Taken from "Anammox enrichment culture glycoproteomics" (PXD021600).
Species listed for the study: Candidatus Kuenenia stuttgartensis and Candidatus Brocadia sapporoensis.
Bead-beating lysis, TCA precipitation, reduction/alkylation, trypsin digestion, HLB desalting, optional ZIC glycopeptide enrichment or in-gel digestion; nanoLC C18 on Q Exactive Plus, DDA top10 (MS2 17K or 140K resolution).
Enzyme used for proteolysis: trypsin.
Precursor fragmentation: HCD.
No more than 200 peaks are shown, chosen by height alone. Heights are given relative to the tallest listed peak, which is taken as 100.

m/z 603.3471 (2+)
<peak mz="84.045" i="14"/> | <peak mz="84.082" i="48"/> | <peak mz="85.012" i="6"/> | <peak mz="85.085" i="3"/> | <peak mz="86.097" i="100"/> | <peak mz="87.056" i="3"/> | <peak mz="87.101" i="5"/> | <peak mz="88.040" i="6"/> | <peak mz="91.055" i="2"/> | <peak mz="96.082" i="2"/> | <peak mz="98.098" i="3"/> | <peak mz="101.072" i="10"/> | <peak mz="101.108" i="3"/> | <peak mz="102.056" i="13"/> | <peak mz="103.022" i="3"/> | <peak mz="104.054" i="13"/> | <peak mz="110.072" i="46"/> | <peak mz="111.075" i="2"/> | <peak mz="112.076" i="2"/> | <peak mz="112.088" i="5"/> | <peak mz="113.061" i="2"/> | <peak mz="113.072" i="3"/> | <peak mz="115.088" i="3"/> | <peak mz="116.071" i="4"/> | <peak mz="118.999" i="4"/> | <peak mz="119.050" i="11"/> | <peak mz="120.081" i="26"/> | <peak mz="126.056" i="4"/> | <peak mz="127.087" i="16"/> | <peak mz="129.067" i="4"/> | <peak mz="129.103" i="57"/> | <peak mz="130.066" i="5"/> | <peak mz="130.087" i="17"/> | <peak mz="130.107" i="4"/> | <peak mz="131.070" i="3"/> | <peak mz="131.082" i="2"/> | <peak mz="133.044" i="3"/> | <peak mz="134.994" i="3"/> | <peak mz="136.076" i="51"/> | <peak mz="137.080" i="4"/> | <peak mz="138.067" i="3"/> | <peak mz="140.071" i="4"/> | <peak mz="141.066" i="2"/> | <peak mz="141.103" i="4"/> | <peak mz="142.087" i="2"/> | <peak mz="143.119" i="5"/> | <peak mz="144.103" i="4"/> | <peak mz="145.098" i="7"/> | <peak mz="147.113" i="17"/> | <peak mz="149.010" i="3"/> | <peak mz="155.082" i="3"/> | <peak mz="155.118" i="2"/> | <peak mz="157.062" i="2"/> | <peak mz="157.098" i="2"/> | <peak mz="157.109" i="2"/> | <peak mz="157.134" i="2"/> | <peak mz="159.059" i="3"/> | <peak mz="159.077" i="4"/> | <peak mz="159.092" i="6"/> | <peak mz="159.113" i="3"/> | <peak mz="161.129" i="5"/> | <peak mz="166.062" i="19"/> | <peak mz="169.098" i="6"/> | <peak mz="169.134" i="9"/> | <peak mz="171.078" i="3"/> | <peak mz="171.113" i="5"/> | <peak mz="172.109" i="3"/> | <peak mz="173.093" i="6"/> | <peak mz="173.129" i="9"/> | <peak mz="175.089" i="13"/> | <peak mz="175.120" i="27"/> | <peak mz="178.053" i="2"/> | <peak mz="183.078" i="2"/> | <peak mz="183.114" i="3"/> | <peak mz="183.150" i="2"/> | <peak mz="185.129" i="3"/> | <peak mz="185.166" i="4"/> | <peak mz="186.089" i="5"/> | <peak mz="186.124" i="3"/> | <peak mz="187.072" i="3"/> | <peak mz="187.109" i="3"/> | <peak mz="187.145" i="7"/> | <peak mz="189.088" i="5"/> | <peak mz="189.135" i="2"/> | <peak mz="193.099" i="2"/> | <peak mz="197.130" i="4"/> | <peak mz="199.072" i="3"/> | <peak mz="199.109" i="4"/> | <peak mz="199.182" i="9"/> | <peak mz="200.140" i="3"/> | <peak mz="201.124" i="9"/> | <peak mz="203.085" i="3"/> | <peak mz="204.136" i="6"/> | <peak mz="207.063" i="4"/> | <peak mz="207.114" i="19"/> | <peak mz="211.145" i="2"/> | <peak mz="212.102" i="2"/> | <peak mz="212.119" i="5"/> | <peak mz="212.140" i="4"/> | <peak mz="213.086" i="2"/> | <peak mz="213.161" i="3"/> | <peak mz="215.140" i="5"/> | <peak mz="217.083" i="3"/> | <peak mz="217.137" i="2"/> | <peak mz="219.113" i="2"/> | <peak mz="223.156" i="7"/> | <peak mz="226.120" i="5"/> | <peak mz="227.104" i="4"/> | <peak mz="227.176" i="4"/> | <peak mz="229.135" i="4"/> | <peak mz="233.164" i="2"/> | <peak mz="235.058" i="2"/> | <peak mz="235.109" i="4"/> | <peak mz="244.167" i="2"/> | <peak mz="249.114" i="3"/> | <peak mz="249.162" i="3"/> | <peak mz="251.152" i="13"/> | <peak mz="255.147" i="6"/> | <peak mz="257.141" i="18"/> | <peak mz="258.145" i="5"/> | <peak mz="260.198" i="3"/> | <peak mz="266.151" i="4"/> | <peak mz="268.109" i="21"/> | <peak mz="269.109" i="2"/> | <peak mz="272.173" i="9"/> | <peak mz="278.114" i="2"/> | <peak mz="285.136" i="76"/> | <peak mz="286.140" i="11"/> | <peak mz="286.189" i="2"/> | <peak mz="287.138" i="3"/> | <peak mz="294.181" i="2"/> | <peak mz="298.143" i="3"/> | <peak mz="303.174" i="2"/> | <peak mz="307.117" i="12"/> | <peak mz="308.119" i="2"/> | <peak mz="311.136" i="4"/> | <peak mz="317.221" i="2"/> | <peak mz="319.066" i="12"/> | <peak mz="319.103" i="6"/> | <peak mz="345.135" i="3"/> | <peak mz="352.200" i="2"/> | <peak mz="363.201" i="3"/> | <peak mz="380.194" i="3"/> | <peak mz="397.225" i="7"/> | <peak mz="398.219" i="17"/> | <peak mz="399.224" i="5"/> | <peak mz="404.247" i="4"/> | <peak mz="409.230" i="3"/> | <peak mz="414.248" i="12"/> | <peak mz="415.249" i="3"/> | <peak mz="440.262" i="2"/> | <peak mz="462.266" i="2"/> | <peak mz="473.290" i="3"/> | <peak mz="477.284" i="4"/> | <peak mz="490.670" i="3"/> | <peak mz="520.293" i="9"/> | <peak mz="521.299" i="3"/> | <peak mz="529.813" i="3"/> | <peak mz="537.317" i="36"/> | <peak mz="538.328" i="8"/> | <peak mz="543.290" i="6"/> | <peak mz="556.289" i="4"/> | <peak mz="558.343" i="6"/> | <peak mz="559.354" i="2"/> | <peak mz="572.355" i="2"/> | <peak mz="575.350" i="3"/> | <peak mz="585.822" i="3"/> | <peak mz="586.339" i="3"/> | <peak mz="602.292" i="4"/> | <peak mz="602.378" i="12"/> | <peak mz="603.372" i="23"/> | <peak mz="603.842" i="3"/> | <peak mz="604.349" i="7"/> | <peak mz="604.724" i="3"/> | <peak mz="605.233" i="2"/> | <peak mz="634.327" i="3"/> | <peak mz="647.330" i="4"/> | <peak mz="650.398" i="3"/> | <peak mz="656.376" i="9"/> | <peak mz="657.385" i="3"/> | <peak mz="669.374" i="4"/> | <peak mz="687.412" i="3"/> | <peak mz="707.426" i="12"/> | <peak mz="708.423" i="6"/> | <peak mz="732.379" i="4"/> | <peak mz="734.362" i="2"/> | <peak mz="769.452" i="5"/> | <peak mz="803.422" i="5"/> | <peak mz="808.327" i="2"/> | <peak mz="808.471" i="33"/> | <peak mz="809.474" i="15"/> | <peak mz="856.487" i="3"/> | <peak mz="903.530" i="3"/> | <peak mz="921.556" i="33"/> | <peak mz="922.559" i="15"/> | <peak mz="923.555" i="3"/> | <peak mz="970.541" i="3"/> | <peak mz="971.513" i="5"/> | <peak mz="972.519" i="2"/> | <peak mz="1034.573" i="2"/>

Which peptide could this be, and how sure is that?
FHLTGIPPAPR
Probability: 99%

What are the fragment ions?
y1 175.120
y2 272.173
y4 440.262
y5 537.317
y6 650.398
y7 707.426
y8 808.471
y9 921.556
y10^2+ 529.813
b2 285.136
b3 398.219
b5 556.289
b6 669.374
y1-18 157.109
y2-17 255.147
y5-17 520.293
a2 257.141
internal-PPA 266.151
internal-HLT 352.200
Imm-L/I 86.097
Imm-H 110.072
Imm-R-17 112.088
Imm-F 120.081
Imm-L/I 13C 87.101
Imm-H 13C 111.075
a2 13C 258.145
b2 13C 286.140
b3 13C 399.224
y5-17 13C 521.299
y7 13C 708.423
y8 13C 809.474
y9 13C 922.559
y9 13C2 923.555

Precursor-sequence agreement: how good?
Calculated m/z: 603.3431; error: +6.6 ppm.